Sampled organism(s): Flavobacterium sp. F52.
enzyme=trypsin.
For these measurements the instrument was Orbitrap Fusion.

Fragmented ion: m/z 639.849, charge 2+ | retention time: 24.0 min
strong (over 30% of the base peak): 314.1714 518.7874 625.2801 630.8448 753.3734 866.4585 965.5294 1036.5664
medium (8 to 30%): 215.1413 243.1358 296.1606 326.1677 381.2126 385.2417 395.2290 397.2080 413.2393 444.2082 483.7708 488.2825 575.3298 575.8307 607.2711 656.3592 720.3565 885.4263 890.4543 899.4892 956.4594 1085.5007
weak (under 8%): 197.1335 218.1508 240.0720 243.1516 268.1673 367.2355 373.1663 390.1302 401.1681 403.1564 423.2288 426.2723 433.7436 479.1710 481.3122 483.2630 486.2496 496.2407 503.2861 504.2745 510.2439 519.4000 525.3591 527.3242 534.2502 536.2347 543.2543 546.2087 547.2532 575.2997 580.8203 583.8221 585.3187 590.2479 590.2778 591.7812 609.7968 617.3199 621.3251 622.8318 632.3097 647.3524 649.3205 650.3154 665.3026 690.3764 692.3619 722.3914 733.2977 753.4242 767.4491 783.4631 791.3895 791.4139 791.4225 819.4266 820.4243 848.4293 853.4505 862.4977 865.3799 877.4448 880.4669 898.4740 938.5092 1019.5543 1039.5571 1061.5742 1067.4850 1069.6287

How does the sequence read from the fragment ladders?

The uncharged mass of the precursor at m/z 639.849 (2+) is 1277.683 Da.

y ions: C-terminus first, starting mass water plus a proton (19.018):
y2 218.1508: +199.1330 = a gap that could be A + K
y3 381.2126: +163.0618 = Y
y4 496.2407: +115.0281 = D
y5 625.2801: +129.0394 = E
y6 753.3734: +128.0933 = K
y7 866.4585: +113.0851 = L/I
y8 965.5294: +99.0709 = V
y9 1036.5664: +71.0370 = A
Remainder from the last y ion to MH+: 242.12 = a gap that could be E + L/I, or K + N

b ladder, starting at 1.007 for a proton, read from the N-terminus:
b2 243.1358: +242.1285 = a gap that could be E + L/I, or K + N
b3 314.1714: +71.0356 = A
b4 413.2393: +99.0679 = V
b? 783.4631: +370.2238 = a gap, left open
b? 898.4740: +115.0109 = D
From the final b ion to the whole peptide (MH+ minus water): 362.21 = a gap, left open

Putting the steps together: <242.1285>AVLKEDY<199.1330>. This is not a full sequence. L is written for L/I.

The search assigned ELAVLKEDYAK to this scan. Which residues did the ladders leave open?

242.1285 Da is EL, whose residues add up to 242.127.
199.1330 Da is AK, whose residues add up to 199.132.
Total: 1277.687 Da calculated, 1277.683 Da from the precursor.

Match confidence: 99%
Assigned peaks: 218.1508 y(2); 381.2126 y(3); 496.2407 y(4); 625.2801 y(5); 753.3734 y(6); 866.4585 y(7); 965.5294 y(8); 483.2630 y(8)++; 1036.5664 y(9); 518.7874 y(9)++; 575.3298 y(10)++; 243.1358 b(2); 314.1714 b(3); 413.2393 b(4); 783.4631 b(7); 898.4740 b(8); 607.2711 y(5)-H2O; 1019.5543 y(9)-NH3; 296.1606 b(3)-H2O; 395.2290 b(4)-H2O; 880.4669 b(8)-H2O; 215.1413 a(2); 385.2417 a(4); 630.8448 prec-H2O++; 536.2347 KEDY internal; 575.8307 y(10)++ isotope